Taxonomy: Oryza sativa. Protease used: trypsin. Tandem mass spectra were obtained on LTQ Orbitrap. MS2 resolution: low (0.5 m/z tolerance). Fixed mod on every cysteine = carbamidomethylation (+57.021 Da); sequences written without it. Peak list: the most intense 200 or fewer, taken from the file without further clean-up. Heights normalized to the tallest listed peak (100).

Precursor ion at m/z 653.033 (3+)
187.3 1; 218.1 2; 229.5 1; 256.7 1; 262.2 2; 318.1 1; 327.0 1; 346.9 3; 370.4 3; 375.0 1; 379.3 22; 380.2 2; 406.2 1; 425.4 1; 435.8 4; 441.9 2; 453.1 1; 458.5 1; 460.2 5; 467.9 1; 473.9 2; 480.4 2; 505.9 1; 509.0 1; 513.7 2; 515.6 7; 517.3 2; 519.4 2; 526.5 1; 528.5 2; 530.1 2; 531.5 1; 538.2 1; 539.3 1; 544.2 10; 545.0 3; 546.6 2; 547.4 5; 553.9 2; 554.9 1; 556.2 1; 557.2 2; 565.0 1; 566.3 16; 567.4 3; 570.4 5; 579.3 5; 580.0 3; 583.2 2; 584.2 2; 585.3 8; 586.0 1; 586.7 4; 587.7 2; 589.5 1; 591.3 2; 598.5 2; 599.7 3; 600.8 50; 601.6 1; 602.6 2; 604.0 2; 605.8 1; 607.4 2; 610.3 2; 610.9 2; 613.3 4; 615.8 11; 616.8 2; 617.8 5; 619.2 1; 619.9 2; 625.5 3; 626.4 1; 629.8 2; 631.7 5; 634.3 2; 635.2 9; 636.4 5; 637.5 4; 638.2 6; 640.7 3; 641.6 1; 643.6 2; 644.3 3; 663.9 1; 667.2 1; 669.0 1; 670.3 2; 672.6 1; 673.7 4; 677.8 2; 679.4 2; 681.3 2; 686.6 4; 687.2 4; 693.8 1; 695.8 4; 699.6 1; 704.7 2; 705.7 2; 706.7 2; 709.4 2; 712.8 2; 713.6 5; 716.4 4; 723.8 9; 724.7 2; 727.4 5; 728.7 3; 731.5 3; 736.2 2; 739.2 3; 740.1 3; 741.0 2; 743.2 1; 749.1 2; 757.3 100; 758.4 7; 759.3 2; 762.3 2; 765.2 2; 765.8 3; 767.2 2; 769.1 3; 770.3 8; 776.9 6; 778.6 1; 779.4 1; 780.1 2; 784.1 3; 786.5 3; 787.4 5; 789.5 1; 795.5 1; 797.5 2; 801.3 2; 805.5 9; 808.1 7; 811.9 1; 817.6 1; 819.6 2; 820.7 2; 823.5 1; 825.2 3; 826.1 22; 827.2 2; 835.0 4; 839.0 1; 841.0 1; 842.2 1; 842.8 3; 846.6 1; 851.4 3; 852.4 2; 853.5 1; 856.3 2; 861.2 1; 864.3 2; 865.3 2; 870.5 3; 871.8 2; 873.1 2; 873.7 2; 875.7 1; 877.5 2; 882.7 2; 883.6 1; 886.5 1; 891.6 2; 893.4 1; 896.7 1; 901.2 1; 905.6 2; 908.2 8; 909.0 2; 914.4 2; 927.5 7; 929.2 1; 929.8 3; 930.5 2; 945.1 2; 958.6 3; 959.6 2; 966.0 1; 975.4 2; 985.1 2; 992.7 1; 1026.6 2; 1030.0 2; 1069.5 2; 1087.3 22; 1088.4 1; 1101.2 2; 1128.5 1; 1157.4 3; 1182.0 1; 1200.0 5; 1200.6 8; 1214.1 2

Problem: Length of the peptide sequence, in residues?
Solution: Its length is 21 residues.

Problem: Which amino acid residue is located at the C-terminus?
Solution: K (lysine).

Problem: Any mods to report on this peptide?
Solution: No, there is none to report.

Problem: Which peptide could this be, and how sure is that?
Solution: AAIESIAAVGFGLPLSNGAAK, probability 0.99

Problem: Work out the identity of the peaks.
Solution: y2 218.1, y8(2+) 379.3, y5 460.2, y6-NH3 530.1, b12(2+) 544.2, y12(2+) 566.3, b6 585.3, b13(2+) 600.8, y13(2+) 615.8, b7-H2O 638.2, b8 727.4, y8 757.3, y8 isotope 758.4, b18-H2O(2+) 826.1, y18(2+) 851.4, y9 870.5, y19(2+) 908.2, y10 927.5, b12-H2O 1069.5, b13 1200.6

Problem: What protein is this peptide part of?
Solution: Expressed protein (LOC_Os03g10410, Q10QC9), residues 30 to 50.

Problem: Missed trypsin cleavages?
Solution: Missed cleavages: none.

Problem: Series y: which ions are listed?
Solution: y2, y5, y8, y9, y10, y12, y13, y18 and y19.

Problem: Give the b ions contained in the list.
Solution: b6, b8, b12 and b13.